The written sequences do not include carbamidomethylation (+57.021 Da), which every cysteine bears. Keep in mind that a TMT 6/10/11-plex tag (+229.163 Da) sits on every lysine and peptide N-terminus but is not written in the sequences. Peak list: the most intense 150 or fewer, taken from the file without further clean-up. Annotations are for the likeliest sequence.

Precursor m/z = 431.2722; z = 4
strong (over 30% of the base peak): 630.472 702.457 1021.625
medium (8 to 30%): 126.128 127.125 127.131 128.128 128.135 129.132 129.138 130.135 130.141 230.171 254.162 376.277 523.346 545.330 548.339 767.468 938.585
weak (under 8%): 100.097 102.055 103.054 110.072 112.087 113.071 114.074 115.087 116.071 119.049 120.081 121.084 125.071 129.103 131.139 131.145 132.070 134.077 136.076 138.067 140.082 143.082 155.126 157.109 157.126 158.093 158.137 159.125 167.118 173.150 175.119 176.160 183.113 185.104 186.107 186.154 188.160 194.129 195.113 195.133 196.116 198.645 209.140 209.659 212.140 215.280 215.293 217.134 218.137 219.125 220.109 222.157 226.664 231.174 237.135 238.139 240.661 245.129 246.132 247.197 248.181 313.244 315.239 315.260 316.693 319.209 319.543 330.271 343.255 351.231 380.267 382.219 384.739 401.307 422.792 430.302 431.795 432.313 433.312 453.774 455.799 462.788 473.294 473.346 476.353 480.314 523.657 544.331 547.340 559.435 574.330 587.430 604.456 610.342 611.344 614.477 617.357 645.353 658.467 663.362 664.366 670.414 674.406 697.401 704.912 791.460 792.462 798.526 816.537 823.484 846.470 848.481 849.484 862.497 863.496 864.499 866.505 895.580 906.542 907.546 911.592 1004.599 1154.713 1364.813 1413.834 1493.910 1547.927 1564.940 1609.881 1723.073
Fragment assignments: y1 (376.28) | y2 (523.35) | y3 (670.41) | y4 (767.47) | b1 (587.43) | b2 (702.46) | b4^3 (319.21) | y5-17 (906.54) | y5-17^2 (453.77) | b4-17 (938.59) | a1 (559.44) | int(PF-28) (217.13) | int(PF) (245.13) | int(PR) (254.16) | int(PRPFF) (645.35) | immonium R-17 (112.09) | immonium F (120.08) | tag ion (230.17) | tag reporter (126.13) | tag reporter (127.13) | tag reporter (127.13) | tag reporter (128.13) | tag reporter (128.14) | tag reporter (129.13) | tag reporter (129.14) | tag reporter (130.14) | tag reporter (130.14) | tag reporter (131.14) | tag reporter (131.15) | immonium F+i (121.08) | int(PF-28)+i (218.14) | tag ion+i (231.17) | int(PF)+i (246.13)
Matches:
#1 KDPRPFFK	very high
Chemical formula: C74[13C]12H135N16[15N]3O17; Precursor error: -0.0 ppm; Explained intensity: 60%; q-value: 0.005; Organism: Homo sapiens; Observed mass: 1721.060 Da; Residues whose order the peaks leave open: P3-R4

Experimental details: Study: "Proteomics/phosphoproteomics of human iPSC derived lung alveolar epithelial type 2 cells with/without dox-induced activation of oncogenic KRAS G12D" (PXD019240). The sample comes from Homo sapiens. Sample details: strain: iPSC line with NKX2-1 GFP and SFTPC tdTomato reporters; material: iPSC-derived alveolar epithelial type 2 cells; genotype: doxycycline-inducible KRAS G12D in AAVS1; extract: whole proteome; tmt mix: doxycycline vs vehicle. Protease used: trypsin. What were the spectra measured on? Q Exactive HF-X. Peaks come from MaxQuant's processed lists, in which most multiply charged fragments are given as 1+.